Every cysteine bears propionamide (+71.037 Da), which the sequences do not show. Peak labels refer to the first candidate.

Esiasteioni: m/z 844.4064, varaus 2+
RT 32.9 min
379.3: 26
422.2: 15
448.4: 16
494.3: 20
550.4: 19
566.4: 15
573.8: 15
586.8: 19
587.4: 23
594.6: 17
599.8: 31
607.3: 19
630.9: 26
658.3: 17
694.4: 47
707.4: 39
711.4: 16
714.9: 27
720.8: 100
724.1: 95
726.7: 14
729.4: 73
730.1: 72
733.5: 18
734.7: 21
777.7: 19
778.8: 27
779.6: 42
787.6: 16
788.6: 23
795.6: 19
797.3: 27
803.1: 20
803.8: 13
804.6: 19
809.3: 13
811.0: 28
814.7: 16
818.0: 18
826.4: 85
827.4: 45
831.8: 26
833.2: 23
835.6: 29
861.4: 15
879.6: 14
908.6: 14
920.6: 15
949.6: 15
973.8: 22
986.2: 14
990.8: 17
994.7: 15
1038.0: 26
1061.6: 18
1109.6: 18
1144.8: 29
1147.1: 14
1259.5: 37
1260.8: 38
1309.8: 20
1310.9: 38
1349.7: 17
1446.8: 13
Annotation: y(6) (694.4), y(7) (809.3), y(10) (1109.6), y(12) (1309.8), y(13) (1446.8), y(13)^2 (724.1), b(3) (379.3), b(8) (879.6), b(9) (994.7), b(11) (1259.5), b(13)^2 (729.4), b(4)-H2O (448.4), b(7)-H2O (733.5), b(8)-H2O (861.4), precursor-H2O^2 (835.6)
Peptide call: IQHSITAQDHQPTPD - 99%
Chemical formula: C71H110N22O26 | Mass error: +1.2 ppm | Intensity explained: 26% | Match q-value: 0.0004 | Protein match: Nuclear transport factor 2 (NUTF2, P61970) | Residues: 64-78 | Species: Homo sapiens | Cleavage: one end was not made by the enzyme | Order not shown by the fragments: I1-Q2, S4-I5, T6-Q8, H10-Q11, P12-T13, P14-D15

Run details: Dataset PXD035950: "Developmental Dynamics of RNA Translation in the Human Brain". The origin of the sample is Homo sapiens. The proteins were cleaved with trypsin. Instrument: LTQ Orbitrap Velos; fragmentation: CID. Fragment m/z values are accurate only to about 0.5.